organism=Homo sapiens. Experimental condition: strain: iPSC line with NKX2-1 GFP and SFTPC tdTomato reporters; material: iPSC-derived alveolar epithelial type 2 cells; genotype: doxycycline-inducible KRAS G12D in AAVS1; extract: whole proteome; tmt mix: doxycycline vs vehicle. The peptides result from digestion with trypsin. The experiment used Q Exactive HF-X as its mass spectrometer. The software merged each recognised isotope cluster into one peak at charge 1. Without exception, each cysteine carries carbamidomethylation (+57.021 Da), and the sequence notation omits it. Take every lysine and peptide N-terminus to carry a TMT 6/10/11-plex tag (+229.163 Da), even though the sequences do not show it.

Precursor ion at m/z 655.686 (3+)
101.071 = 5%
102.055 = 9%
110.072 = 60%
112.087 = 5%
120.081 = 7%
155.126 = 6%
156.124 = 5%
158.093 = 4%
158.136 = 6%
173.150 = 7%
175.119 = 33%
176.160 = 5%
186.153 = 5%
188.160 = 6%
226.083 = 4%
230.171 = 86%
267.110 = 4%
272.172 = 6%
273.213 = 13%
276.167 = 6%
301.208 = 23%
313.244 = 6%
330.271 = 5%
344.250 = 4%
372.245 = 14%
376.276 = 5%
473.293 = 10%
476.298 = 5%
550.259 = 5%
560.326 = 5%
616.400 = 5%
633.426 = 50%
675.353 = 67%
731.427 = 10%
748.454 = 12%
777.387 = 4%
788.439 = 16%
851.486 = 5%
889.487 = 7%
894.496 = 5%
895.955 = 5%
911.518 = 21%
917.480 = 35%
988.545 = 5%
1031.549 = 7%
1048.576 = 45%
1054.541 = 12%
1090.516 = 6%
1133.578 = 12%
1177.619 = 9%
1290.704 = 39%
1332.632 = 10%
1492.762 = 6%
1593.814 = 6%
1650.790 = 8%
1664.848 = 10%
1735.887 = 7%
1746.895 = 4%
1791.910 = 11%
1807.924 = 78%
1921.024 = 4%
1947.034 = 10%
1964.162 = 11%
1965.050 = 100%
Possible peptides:
#1 AATSDLEHYDKTR [99%]
Mods: only the fixed ones
Matched intensity: 74%
Cleavages seen: 12 of 12
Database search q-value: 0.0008
Species: Homo sapiens
Precursor neutral mass: 1964.036 Da
Residues the ladder does not order: none
Peak assignments: Imm-E at 102.06 | Imm-H at 110.07 | Imm-R-NH3 at 112.09 | y1-NH3 at 158.09 | y1 at 175.12 | intact tag at 230.17 | int(EH) at 267.11 | a1 at 273.21 | y2 at 276.17 | b1 at 301.21 | a2 at 344.25 | b2 at 372.25 | b3 at 473.29 | b4 at 560.33 | y3-NH3 at 616.40 | y3 at 633.43 | b5 at 675.35 | y4-NH3 at 731.43 | y4 at 748.45 | b6 at 788.44 | a7 at 889.49 | y5-NH3 at 894.50 | y5 at 911.52 | b7 at 917.48 | y6-NH3 at 1031.55 | y6 at 1048.58 | b8 at 1054.54 | y7 at 1177.62 | y8 at 1290.70 | b10 at 1332.63 | y10 at 1492.76 | y11 at 1593.81 | y12 at 1664.85 | precursor at 1965.05